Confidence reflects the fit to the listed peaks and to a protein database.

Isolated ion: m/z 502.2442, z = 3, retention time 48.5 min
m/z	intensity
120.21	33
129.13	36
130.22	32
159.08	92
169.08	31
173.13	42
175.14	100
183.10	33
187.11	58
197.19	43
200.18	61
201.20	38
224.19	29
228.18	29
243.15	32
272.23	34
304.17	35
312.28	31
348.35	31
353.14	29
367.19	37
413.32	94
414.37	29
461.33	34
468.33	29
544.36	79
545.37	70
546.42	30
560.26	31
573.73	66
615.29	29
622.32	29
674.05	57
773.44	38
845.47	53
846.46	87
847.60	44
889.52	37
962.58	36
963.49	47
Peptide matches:
#1 NLSVEPDQFYHR: confident, 99%
Mods: none
Monoisotopic mass: 1503.7106 Da
Precursor error: +0.1 ppm
Share of listed intensity explained: 18%
Source protein: Haloacid dehalogenase, type II (MSMEG_4059, A0QZK7)
Residues the ladder does not order: N1-L2, S3-E5, P6-Q8, F9-Y10
Assignments: 120.21 [F immonium] | 175.14 [y1] | 200.18 [a2] | 228.18 [b2] | 312.28 [y2] | 622.32 [y4] | 962.58 [y7]

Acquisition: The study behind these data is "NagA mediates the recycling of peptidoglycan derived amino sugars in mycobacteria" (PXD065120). The sample was prepared from Mycolicibacterium smegmatis. The sample: material: whole cells; medium: Middlebrook 7H9; time: mid-exponential phase (OD600 0.8); genotype: wild type. Cleaved with trypsin. The instrument was Orbitrap Fusion. Low-resolution MS/MS; allow 0.5 m/z on fragment masses.